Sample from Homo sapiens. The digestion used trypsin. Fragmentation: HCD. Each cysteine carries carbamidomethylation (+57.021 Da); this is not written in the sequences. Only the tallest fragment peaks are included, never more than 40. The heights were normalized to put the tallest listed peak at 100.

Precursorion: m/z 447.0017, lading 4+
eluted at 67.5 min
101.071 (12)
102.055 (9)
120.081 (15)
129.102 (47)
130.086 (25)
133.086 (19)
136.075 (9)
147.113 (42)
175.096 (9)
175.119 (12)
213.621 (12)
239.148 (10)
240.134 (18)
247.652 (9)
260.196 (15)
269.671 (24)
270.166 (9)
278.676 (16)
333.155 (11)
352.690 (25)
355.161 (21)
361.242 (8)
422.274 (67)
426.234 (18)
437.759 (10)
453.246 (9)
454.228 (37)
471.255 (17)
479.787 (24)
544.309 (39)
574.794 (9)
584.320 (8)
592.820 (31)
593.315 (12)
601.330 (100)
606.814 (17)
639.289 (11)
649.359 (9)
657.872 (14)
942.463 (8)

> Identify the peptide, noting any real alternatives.
QKDVLNEDVRNLTLK
Probability correct: 99%

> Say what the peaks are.
601.330 (y(10)²⁺), 422.274 (y(7)²⁺), 129.102 (y(1)-H2O), 147.113 (y(1)), 544.309 (y(9)²⁺), 454.228 (b(4)-NH3), 592.820 (y(10)-NH3²⁺), 130.086 (y(1)-NH3), 479.787 (y(8)²⁺), 355.161 (b(3)-NH3), 240.134 (b(2)-NH3), 471.255 (b(4)), 260.196 (y(2)), 657.872 (y(11)²⁺), 101.071 (a(1)), 239.148 (b(2)-H2O), 453.246 (b(4)-H2O), 102.055 (imm. E), 649.359 (y(11)-NH3²⁺), 361.242 (y(3))

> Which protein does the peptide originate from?
Rho-associated protein kinase 2 (ROCK2, O75116), residues 781 to 795.

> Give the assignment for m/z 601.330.
The m/z 601.330 peak is y(10)²⁺, meaning the last 10 residues (NEDVRNLTLK), charge 2+.

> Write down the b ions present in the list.
b4.